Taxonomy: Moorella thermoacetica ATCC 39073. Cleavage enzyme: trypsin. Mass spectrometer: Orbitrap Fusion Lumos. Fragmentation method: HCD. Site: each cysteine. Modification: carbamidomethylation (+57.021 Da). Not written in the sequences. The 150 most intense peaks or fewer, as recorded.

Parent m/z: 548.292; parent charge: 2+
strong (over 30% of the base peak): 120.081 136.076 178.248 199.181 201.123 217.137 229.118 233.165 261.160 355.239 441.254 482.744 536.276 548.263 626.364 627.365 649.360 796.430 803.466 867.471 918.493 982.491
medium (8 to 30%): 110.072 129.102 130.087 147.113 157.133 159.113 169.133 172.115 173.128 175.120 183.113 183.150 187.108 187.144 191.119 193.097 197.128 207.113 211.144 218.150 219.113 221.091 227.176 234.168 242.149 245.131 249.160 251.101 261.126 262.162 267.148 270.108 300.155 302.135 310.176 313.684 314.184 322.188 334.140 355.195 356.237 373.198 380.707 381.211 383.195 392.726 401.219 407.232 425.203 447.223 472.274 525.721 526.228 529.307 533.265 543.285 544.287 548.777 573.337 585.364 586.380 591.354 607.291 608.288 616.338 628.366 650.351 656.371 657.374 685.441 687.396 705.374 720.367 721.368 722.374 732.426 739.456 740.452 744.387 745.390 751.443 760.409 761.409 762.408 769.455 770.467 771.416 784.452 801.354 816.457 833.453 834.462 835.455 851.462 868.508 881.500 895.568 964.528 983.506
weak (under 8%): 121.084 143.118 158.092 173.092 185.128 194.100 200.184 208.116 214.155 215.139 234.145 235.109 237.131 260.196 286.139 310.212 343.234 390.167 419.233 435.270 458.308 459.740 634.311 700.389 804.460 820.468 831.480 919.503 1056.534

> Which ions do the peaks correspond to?
- y1+, 147.11
- y2+, 260.20
- y3+, 407.23
- y4+, 536.28
- y5+, 649.36
- y6+, 796.43
- y7+, 867.47
- y8+, 982.49
- b2+, 229.12
- b3+, 300.16
- b4+, 447.22
- y1-H2O+, 129.10
- y1-NH3+, 130.09
- y3-CH4SO+, 343.23
- y4-CH4SO+, 472.27
- y5-CH4SO+, 585.36
- y6-CH4SO+, 732.43
- y7-CH4SO+, 803.47
- y8-CH4SO+, 918.49
- y8-H2O++, 482.74
- a2+, 201.12
- DAF internal, 334.14
- LEM[Oxidation] internal, 390.17
- immonium F, 120.08
- immonium F isotope, 121.08
- y8-CH4SO+ isotope, 919.50

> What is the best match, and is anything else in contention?
#1 IDAFLEM[Oxidation]IK (99%)

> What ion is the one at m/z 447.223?
That's b4+ at m/z 447.223, in other words the first 4 residues (IDAF), charge 1+.

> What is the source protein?
2-hydroxyglutaryl-CoA dehydratase, D-component (Moth_1446, Q2RII3), residues 373 to 381 (shared; other genes: 2).

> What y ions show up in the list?
y1, y2, y3, y4, y5, y6, y7 and y8.

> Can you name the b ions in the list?
b2, b3 and b4.